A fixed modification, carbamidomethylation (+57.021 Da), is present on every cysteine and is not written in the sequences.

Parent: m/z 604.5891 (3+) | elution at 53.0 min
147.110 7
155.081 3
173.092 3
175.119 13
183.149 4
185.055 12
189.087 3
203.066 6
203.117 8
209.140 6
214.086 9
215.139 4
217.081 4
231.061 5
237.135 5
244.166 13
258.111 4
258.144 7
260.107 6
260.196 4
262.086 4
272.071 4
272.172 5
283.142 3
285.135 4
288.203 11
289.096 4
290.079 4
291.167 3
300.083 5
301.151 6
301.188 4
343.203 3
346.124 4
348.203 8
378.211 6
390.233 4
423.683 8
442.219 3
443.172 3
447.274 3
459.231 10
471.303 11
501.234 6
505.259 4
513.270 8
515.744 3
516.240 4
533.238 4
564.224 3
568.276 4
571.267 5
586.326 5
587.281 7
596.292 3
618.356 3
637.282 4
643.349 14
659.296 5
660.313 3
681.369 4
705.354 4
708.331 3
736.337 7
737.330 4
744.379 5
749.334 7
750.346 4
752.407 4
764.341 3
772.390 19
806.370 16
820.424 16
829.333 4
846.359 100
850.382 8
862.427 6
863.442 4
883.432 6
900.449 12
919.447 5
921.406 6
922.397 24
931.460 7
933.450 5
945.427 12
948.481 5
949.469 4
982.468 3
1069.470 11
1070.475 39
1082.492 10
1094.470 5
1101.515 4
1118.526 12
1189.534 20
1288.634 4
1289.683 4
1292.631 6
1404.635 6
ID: DDCEPIHVPGQCCPK
Confidence in the match: 0.99
Chemical formula: C73H114N22O26S3; Theoretical neutral mass: 1810.7437 Da; Intensity explained: 26%; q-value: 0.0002; Protein match: VWFC domain-containing protein (g.25087, A0A1B6FLZ3); Precursor neutral mass: 1810.745 Da; Order not shown by the fragments: C3-E4, P5-I6, P9-Q11, P14-K15
Assigned peaks:
203.066: a2
231.061: b2
244.166: y2
283.142: int PGQ
348.203: int PIH
423.683: y7^2
443.172: int PGQC
447.274: int PIHV
533.238: y9-NH3^2
564.224: y4
829.333: y7-NH3
846.359: y7
945.427: y8
1082.492: y9
1292.631: y11
1404.635: y12-NH3

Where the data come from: The sample: organism: Cuerna striata; material: spermatostyles (pooled from several males); extract: SDS-PAGE gel slice, in-gel tryptic digest; fraction: gel slice 3. Proteins were proteolysed with trypsin. Measured on Orbitrap Fusion Lumos.